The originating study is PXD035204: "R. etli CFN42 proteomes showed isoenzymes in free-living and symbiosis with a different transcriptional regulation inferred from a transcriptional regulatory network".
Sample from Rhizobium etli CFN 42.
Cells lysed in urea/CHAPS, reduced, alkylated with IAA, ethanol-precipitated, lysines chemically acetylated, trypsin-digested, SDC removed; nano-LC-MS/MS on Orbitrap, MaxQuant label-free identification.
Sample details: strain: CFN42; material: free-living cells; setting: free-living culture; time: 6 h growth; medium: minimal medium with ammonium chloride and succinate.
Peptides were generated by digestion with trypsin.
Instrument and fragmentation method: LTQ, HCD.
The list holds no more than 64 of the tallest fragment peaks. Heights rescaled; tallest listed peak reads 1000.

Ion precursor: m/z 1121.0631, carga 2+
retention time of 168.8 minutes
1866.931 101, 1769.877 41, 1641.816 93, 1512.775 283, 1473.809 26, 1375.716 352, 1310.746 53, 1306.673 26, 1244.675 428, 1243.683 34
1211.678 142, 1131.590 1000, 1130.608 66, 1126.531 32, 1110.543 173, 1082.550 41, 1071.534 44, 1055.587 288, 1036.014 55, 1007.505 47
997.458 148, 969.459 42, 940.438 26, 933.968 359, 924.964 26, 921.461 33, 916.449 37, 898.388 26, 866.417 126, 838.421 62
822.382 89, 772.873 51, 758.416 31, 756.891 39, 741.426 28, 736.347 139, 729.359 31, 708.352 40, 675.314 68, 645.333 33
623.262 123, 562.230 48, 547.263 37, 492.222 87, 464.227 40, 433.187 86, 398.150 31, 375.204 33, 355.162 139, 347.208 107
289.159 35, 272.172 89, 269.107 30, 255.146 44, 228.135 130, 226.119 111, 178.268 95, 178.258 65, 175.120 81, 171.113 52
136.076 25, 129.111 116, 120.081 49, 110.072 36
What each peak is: no assignments
Interpretation: no peptide assigned
Observed mass: 2240.112 Da